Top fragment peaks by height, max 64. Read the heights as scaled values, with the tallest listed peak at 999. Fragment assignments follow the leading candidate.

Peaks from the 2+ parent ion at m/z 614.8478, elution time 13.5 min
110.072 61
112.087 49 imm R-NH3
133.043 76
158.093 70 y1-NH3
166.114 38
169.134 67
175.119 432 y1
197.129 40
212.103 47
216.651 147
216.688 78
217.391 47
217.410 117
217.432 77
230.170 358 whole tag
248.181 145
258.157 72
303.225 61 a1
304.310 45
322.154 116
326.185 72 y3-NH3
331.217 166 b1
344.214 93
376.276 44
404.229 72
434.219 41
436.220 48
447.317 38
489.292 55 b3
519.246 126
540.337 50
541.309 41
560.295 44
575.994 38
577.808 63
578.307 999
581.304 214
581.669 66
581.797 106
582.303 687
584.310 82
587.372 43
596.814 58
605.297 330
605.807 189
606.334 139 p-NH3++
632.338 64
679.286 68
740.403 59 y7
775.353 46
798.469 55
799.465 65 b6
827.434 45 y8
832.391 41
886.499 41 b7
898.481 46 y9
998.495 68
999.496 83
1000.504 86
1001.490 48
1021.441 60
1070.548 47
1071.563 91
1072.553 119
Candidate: [+229.1629]-TASPVNSPAR [0.99]
Mods: a TMT 6/10/11-plex tag on the N-terminus
Calculated mass: 1227.6774 Da
Share of listed intensity explained: 23%
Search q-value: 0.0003
From protein: Fibronectin type III and SPRY domain-containing protein 1 (Fsd1, A0A9K3Y875)
Protein's organism: Rattus norvegicus
Measured neutral mass: 1227.681 Da
Residues whose order the peaks leave open: P4-N6, P8-A9

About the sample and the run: The sample derives from Rattus norvegicus. Recorded for this sample: material: adenohypophysis; multiplexed conditions: negative control and GnRH (gonadorelin) treated. Protease for the digest: trypsin. Instrument used: Q Exactive HF. Fragmentation used: HCD.